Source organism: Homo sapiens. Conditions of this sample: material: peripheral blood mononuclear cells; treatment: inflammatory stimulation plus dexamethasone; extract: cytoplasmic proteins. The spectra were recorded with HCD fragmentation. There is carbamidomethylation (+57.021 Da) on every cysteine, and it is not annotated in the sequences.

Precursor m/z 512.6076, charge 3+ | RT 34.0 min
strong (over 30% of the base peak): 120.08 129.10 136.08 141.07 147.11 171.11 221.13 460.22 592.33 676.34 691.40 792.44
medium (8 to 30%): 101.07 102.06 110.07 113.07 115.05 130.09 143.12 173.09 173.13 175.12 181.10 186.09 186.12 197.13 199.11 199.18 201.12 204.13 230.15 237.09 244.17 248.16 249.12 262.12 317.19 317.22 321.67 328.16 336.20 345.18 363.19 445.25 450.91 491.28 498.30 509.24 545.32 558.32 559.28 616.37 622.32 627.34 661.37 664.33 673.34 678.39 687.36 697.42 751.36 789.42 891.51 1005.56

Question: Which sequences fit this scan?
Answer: GGAPTFNVTVTKTDK
Match confidence: very strong

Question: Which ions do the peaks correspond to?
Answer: b2 at 115.05, imm. F at 120.08, y1-H2O at 129.10, y1-NH3 at 130.09, y1 at 147.11, y3-H2O++ at 173.09, b3 at 186.09, y3-H2O at 345.18, y3 at 363.19, y12+++ at 450.91, int. PTFN at 460.22, y4 at 491.28, int. PTFNV at 559.28, y5 at 592.33, y11++ at 627.34, y6 at 691.40, y7 at 792.44, y8 at 891.51, y9 at 1005.56